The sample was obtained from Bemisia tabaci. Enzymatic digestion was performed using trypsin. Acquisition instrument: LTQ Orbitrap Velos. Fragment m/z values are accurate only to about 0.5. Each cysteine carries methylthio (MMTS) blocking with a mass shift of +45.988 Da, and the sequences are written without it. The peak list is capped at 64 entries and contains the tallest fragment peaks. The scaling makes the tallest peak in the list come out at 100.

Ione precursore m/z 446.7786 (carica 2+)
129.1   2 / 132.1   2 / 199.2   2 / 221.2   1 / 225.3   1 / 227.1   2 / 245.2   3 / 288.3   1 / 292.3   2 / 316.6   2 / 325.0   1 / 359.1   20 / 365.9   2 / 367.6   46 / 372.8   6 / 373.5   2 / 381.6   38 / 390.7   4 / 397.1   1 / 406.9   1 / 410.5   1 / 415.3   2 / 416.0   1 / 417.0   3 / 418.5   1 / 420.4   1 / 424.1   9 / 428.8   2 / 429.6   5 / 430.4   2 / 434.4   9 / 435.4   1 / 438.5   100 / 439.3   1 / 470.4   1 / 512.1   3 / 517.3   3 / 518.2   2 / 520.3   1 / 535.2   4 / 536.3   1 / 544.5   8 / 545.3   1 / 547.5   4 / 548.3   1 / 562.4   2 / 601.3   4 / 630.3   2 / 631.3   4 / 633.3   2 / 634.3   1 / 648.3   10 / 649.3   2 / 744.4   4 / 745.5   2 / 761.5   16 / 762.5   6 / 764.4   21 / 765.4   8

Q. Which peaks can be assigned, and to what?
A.
245.2 → y2
601.3 → y5
764.4 → y6
535.2 → b4
648.3 → b5
761.5 → b6
381.6 → b6++
227.1 → y2-H2O
517.3 → b4-H2O
630.3 → b5-H2O
631.3 → b5-NH3
744.4 → b6-NH3
536.3 → b4 iso1
649.3 → b5 iso1
745.5 → b6-NH3 iso1
762.5 → b6 iso1
765.4 → y6 iso1

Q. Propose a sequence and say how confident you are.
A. KYKDILL
Match probability: 98%
Close rivals: -

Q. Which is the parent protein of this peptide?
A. Flightin (BEMITA_LOCUS2896, A0A9P0A3G7), residues 158 to 164 (shared; other genes: 1).

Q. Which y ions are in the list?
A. y2, y5 and y6.